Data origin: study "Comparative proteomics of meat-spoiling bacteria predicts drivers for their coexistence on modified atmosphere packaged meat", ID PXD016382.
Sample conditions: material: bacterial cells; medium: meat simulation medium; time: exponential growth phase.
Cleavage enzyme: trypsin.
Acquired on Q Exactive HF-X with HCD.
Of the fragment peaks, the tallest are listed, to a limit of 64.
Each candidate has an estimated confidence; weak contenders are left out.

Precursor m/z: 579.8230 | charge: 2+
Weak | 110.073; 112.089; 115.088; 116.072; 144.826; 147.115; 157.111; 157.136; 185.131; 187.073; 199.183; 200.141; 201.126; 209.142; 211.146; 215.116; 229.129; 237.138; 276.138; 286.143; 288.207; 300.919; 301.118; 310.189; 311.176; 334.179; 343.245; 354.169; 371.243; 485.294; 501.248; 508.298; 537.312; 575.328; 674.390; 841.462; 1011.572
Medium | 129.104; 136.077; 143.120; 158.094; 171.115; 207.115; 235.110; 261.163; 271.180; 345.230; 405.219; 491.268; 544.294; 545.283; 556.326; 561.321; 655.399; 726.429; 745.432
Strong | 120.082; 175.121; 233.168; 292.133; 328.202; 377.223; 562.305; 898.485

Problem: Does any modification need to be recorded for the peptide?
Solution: No, nothing to report.

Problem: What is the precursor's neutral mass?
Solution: With 1.00728 as the proton mass, (m/z − 1.00728) × 2 = 1157.631 Da.

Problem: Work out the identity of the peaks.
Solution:
* 175.121 = y1 +R
* 371.243 = y3 +PV
* 556.326 = y5 +AN
* 655.399 = y6 +V
* 328.202 = y6++
* 726.429 = y7 +A
* 841.462 = y8 +D
* 898.485 = y9 +G
* 1011.572 = y10 +L
* 261.163 = b2 +FL
* 157.111 = y1-H2O
* 158.094 = y1-NH3
* 233.168 = a2
* 143.120 = int(LG-CO)
* 171.115 = int(LG)
* 187.073 = int(DA)
* 286.143 = int(LGD)
* 311.176 = int(NPV)
* 112.089 = Imm-R-NH3
* 120.082 = Imm-F

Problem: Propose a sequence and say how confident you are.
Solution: FLGDAVANPVR
P(correct): 0.99
Other possibilities: none

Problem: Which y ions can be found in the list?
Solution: y1, y3, y5, y6, y7, y8, y9 and y10.

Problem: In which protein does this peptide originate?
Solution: Phosphoglycerate kinase (pgk, A0AB35G0F9, Leuconostoc gelidum), residues 188 to 198 (other genes whose proteins hold it: 1).

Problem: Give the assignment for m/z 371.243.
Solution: At m/z 371.243 the ion is y3, which denotes the last 3 residues (PVR), charge 1+.

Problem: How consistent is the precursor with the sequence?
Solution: Referenced to the computed m/z of 579.8169, the error is +10.5 ppm.